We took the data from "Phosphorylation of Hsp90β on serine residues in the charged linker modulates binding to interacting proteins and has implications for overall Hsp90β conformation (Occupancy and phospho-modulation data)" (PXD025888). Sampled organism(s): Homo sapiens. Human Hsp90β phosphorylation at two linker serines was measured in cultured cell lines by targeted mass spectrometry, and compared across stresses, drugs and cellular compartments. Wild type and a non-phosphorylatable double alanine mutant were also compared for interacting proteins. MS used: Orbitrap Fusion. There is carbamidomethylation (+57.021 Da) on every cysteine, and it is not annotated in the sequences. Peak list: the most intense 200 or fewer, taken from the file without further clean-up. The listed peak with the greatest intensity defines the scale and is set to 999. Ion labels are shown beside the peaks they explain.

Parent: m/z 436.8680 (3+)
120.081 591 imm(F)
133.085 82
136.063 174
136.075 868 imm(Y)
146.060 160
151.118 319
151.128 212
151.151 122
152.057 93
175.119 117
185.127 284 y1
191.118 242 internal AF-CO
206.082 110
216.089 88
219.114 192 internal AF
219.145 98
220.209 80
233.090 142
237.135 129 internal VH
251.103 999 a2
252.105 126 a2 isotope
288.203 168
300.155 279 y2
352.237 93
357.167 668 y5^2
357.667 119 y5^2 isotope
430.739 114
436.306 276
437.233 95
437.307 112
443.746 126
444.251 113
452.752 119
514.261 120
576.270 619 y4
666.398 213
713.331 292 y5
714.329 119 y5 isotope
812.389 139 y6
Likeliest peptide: DYAFVHFEDR(+10) (99%)
Chemical formula: C54[13C]6H79N11[15N]4O18 | Theoretical neutral mass: 1307.5810 Da | Bonds covered: 5 of 9 | Protein: Heterogeneous nuclear ribonucleoprotein R (HNRNPR, O43390) | Position in protein: 375-384 | Residues whose order the peaks leave open: D1-F4, F7-E8